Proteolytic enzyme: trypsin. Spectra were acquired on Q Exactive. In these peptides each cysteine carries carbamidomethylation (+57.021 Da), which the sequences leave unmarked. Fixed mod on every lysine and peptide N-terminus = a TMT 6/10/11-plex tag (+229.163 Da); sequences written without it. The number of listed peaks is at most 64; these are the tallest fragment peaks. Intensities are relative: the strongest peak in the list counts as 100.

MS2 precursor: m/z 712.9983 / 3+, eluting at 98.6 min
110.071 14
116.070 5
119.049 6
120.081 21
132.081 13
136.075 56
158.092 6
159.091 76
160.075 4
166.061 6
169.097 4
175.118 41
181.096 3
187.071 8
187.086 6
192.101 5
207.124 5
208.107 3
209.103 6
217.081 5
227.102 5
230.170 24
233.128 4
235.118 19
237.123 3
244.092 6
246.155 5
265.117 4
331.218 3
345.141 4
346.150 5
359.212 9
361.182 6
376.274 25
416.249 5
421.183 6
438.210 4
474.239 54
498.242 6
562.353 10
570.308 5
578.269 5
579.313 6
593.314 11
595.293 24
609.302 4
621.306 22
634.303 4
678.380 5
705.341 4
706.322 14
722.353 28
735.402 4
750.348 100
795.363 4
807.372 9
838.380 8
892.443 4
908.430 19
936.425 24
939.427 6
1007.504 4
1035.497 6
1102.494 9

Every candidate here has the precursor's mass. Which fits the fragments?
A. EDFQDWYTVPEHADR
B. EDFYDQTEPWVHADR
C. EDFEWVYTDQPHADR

Which one? C, EDFEWVYTDQPHADR.

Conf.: near certain
Assigned peaks: immonium H 110.071 | immonium F 120.081 | immonium Y 136.075 | y1-NH3 158.092 | immonium W 159.091 | y1 175.118 | y3++ 181.096 | internal AD 187.071 | internal PH-CO 207.124 | internal HA 209.103 | internal TD 217.081 | tag ion 230.170 | internal PH 235.118 | internal YT-CO 237.123 | internal DQ 244.092 | internal YT 265.117 | a1 331.218 | internal TDQ 345.141 | b1 359.212 | y3 361.182 | internal PHAD 421.183 | b2 474.239 | y4 498.242 | y5-NH3 578.269 | a3 593.314 | y5 595.293 | b3 621.306 | y6-H2O 705.341 | y6-NH3 706.322 | a4 722.353 | b4 750.348 | y7 838.380 | a5 908.430 | b5 936.425 | y8 939.427 | a6 1007.504 | b6 1035.497 | y9 1102.494